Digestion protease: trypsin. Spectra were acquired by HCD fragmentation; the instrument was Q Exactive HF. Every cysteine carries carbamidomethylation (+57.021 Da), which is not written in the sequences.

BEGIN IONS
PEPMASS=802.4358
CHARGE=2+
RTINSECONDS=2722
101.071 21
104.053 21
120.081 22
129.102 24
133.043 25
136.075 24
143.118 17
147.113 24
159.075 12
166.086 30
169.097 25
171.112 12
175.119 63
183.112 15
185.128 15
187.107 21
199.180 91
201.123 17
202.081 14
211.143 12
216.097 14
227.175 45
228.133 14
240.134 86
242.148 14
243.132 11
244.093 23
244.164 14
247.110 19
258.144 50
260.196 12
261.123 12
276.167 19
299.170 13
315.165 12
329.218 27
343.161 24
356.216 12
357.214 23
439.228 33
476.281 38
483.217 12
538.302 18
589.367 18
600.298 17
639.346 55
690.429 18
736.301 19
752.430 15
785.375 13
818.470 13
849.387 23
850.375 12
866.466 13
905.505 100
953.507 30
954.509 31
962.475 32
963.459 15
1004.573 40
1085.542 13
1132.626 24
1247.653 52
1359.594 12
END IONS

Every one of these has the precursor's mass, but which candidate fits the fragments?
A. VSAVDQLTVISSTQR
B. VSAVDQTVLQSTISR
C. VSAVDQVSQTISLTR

The answer is C.

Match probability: 0.99
Peak annotations:
101.071: imm. Q
169.097: b2-18
175.119: y1
187.107: b2
240.134: b3-18
258.144: b3
276.167: y2
315.165: int(QVS)
329.218: a4
343.161: int(VDQ)
357.214: b4
476.281: y4
589.367: y5
600.298: b6
818.470: y7
905.505: y8
1004.573: y9
1132.626: y10
1247.653: y11